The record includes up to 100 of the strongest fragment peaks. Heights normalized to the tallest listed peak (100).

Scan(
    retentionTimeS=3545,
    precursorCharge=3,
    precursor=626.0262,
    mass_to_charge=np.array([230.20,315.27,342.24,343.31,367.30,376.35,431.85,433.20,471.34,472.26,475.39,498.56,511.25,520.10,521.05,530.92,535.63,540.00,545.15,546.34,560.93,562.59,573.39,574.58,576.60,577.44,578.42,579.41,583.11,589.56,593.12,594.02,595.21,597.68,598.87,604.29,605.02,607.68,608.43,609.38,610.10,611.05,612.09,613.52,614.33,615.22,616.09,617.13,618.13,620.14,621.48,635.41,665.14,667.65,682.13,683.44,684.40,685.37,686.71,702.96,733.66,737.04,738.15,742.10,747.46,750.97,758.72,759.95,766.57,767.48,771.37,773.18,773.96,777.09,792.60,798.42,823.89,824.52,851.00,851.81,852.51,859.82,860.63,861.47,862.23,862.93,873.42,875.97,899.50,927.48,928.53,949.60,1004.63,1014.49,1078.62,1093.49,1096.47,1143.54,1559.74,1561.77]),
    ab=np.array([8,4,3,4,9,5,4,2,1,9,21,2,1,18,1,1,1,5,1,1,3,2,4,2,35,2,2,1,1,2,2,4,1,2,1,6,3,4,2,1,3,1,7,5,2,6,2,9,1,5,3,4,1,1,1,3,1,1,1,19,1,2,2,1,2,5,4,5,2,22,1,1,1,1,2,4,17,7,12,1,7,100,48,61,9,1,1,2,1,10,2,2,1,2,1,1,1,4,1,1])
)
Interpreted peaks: y1+ +K[+229.1629] (376.35), y2++ +K[+229.1629] (367.30), y3++ +E (431.85), y4++ +S (475.39), y5++ +E (540.00), y6++ +Y (621.48), y7++ +Y (702.96), y8++ +E (767.48), b1+ +[+229.1629]-L (343.31), b2+ +E (472.26), b3+ +Y (635.41), b4+ +Y (798.42), b5+ +E (927.48), b6+ +S (1014.49), b7+ +E (1143.54), b8++ +K[+229.1629] (750.97), b3-H2O+ (617.13), a1+ (315.27), precursor-H2O+++ (620.14), b3-H2O+ isotope (618.13), b5+ isotope (928.53)
ID: [+229.1629]-LEYYESEK[+229.1629]K[+229.1629]
Confidence in the match: confident, 99%
Lower-ranked matches: nothing close
Chemical formula: C78[13C]12H141N14[15N]3O25
Theoretical neutral mass: 1875.0598 Da
Precursor error: -1.6 ppm
Explained intensity: 25%
Cleavages seen: 8 of 8
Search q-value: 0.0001
From protein: Insulin receptor substrate 2 (IRS2, Q9Y4H2)
Taxon: Homo sapiens

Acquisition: organism=Homo sapiens. Recorded for this sample: fraction: 5. Digestion was done with trypsin. Instrument = Orbitrap Fusion Lumos; fragmentation = CID. Fragment m/z values are accurate only to about 0.5.